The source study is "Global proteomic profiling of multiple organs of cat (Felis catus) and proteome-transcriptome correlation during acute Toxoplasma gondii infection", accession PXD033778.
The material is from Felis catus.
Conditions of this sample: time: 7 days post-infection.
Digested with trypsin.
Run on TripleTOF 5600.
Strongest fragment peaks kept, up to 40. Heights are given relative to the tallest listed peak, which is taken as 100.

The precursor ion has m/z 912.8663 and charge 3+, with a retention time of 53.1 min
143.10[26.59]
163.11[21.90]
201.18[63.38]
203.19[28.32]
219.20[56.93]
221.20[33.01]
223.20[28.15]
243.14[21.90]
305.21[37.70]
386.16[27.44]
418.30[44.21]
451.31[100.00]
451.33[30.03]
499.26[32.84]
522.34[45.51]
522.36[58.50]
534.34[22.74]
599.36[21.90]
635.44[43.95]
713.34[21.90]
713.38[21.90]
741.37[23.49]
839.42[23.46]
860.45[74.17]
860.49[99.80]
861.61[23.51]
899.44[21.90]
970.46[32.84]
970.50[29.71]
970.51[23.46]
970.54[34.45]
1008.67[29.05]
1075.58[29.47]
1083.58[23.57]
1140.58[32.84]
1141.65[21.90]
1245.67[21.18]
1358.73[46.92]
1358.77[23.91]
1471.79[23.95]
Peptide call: [Acetyl]-AGEQK[iTRAQ8plex]PSSNLLEQFILLAK[iTRAQ8plex]
Probability correct: 0.90
Modified residues: acetylation on the N-terminus, an iTRAQ 8-plex tag on K5 and an iTRAQ 8-plex tag on K19 | Formula: C110[13C]14H206N30[15N]2O36 | Calculated monoisotopic mass: 2735.5683 Da | Precursor mass error: +3.2 ppm | Matched intensity: 35% | Backbone bonds with an ion: 8 of 18 | Protein: PCI domain-containing protein (COPS7B, A0ABI7ZFP6) | Organism: Felis catus | Order not shown by the fragments: A1-K5, P6-L10, E12-Q13
Explained peaks: whole tag at 305.21, y1+ at 451.31, PSSNL internal at 499.26, y2+ at 522.36, y3+ at 635.44, b5+ at 860.49, y5+ at 861.61, y6+ at 1008.67, b10+ at 1358.73, b11+ at 1471.79